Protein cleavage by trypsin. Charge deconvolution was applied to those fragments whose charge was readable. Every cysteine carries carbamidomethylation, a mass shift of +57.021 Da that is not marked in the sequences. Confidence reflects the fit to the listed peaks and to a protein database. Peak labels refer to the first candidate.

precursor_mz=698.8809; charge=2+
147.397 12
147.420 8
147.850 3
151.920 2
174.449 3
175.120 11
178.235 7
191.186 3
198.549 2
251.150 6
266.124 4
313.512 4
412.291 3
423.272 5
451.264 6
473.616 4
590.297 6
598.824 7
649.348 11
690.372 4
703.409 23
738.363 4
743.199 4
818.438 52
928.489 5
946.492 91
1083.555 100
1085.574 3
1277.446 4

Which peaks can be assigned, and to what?
175.120 y1 +R | 703.409 y7 | 818.438 y8 +D | 946.492 y9 +Q | 1083.555 y10 +H | 598.824 y11^2+ +L | 649.348 y12^2+ +T | 451.264 b4 | 928.489 y9-H2O | 423.272 a4 | 690.372 precursor-NH3^2+ | 251.150 internal LH | 266.124 internal HQ

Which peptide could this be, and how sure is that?
VTLHQDTSAGLVR, probability 99%

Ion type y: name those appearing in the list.
y1, y7, y8, y9, y10, y11 and y12.

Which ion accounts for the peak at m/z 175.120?
At m/z 175.120 the ion is y1, which denotes the last residue (R), charge 1+.